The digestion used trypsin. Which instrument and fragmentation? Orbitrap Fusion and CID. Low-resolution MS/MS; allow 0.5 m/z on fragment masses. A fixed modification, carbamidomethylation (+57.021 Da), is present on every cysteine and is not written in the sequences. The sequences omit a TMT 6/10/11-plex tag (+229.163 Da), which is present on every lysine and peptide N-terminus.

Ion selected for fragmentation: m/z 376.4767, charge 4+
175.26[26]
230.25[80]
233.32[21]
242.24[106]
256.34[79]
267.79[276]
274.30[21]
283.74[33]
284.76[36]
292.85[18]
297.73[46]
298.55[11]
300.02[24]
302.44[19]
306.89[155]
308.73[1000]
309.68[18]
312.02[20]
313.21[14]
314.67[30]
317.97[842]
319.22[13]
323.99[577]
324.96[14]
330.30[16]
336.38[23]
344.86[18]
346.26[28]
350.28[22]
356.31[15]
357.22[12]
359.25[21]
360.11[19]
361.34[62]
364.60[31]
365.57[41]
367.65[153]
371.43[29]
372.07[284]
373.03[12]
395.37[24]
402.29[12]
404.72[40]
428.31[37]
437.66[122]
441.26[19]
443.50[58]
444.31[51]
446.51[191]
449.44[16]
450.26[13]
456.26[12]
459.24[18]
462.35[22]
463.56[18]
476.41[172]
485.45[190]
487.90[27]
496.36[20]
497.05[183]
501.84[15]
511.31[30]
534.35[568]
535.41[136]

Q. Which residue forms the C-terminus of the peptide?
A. Residue: arginine (R).

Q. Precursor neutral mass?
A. It comes to 1501.878 Da, via (m/z − 1.00728) × 4.

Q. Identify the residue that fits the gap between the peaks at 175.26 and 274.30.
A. With a residue mass of 99.07, valine (V) matches the gap of 99.04.

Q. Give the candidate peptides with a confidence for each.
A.
1. GSHTKPYVR - strong

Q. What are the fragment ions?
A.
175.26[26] [y1]
230.25[80] [none]
233.32[21] [none]
242.24[106] [none]
256.34[79] [none]
267.79[276] [y4^2+]
274.30[21] [y2]
283.74[33] [none]
284.76[36] [none]
292.85[18] [none]
297.73[46] [none]
298.55[11] [none]
300.02[24] [none]
302.44[19] [none]
306.89[155] [b4^2+]
308.73[1000] [none]
309.68[18] [none]
312.02[20] [none]
313.21[14] [none]
314.67[30] [none]
317.97[842] [none]
319.22[13] [none]
323.99[577] [b5^3+]
324.96[14] [none]
330.30[16] [none]
336.38[23] [none]
344.86[18] [none]
346.26[28] [a2]
350.28[22] [none]
356.31[15] [none]
357.22[12] [none]
359.25[21] [none]
360.11[19] [none]
361.34[62] [none]
364.60[31] [none]
365.57[41] [none]
367.65[153] [none]
371.43[29] [none]
372.07[284] [p-18^4+]
373.03[12] [none]
395.37[24] [none]
402.29[12] [none]
404.72[40] [none]
428.31[37] [none]
437.66[122] [none]
441.26[19] [none]
443.50[58] [none]
444.31[51] [none]
446.51[191] [y5^2+]
449.44[16] [none]
450.26[13] [none]
456.26[12] [none]
459.24[18] [none]
462.35[22] [none]
463.56[18] [none]
476.41[172] [b5-18^2+]
485.45[190] [b5^2+]
487.90[27] [none]
496.36[20] [none]
497.05[183] [y6^2+]
501.84[15] [none]
511.31[30] [b3]
534.35[568] [y4]
535.41[136] [y4 isotope]

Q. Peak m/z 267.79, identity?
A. m/z 267.79 is y4^2+: the last 4 residues (PYVR), charge 2+.

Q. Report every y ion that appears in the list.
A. y1, y2, y4, y5 and y6.

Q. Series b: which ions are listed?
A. b3, b4 and b5.